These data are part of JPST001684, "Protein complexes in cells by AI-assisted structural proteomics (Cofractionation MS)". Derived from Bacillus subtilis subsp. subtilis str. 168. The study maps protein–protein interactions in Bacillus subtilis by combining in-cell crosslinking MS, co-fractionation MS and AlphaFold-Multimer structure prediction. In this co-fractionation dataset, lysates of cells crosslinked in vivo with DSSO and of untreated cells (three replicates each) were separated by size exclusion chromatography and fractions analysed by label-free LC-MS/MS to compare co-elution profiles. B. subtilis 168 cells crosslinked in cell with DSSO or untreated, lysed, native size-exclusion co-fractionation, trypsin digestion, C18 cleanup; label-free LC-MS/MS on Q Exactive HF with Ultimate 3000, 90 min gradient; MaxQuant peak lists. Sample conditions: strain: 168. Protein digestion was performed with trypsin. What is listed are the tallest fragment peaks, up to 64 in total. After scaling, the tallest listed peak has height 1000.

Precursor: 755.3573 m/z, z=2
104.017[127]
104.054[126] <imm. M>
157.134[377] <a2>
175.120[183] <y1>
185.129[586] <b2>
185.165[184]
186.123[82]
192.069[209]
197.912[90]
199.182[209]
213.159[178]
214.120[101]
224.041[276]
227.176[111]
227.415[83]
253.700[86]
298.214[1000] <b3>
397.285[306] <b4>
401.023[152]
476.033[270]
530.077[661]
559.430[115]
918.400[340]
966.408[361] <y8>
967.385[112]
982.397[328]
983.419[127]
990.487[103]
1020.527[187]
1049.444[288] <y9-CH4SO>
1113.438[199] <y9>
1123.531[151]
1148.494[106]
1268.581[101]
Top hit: AILVM[Oxidation]PDTMSMER
ID confidence: 80%
Other candidates: AILVMPDTM[Oxidation]SMER (5%)
Localization is not certain.
Organism: Bacillus subtilis | Neutral mass: 1508.700 Da